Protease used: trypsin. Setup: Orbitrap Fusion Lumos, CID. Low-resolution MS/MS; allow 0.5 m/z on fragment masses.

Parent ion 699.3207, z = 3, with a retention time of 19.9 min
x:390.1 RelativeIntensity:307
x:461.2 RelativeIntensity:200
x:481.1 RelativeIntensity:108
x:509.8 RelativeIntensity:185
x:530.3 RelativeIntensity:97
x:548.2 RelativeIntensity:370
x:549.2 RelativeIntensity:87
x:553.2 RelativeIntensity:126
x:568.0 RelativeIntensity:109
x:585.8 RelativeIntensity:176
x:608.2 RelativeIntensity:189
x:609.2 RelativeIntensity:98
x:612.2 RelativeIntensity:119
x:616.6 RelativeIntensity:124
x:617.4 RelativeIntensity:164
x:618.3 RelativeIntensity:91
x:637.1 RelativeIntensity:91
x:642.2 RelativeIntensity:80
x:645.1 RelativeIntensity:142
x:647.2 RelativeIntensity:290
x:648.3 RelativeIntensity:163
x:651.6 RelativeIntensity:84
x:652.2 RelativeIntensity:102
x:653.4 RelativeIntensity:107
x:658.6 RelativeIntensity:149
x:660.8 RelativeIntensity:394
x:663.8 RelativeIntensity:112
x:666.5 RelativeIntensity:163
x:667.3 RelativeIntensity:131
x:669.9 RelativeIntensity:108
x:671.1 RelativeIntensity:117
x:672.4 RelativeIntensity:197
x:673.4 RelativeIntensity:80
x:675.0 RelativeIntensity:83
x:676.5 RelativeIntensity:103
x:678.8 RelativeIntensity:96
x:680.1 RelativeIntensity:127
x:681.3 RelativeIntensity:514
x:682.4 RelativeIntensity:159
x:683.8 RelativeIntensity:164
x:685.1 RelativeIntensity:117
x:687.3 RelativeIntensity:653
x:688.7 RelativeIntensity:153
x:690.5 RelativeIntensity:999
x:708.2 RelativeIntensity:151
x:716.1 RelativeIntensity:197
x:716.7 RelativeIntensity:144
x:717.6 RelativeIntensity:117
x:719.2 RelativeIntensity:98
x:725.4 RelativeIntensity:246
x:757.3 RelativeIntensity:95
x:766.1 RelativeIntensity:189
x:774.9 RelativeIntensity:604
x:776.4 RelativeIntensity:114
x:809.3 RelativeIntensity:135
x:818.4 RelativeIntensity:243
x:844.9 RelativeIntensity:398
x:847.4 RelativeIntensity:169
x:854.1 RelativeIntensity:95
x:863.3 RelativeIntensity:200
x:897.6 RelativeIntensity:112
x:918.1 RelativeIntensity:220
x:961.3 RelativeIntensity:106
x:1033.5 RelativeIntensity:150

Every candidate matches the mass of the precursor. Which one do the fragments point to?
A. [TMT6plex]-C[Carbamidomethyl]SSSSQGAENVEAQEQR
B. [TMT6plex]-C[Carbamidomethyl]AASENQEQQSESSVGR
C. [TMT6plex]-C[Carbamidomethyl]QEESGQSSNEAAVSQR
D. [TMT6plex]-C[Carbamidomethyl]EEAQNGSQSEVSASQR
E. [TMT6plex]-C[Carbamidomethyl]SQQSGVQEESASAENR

D, peptide [TMT6plex]-C[Carbamidomethyl]EEAQNGSQSEVSASQR. A count of matched b and y ions gives 4 for A, 6 for B, 10 for C, 12 for D and 5 for E.

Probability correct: 99%
Peaks accounted for: y3 or b1 = 390.1; y4 = 461.2; y5 = 548.2; y5 M+1 = 549.2; b8²⁺ = 553.2; b9²⁺ = 617.4; y6 = 647.2; b10²⁺ = 660.8; b4 = 719.2; b12²⁺ = 774.9; y7 = 776.4; b13²⁺ = 818.4; b14-H2O²⁺ or y16-H2O²⁺ = 844.9; b5 = 847.4; y16²⁺ or b14²⁺ = 854.1; y8 = 863.3; b15²⁺ = 897.6; b6 or b16²⁺ = 961.3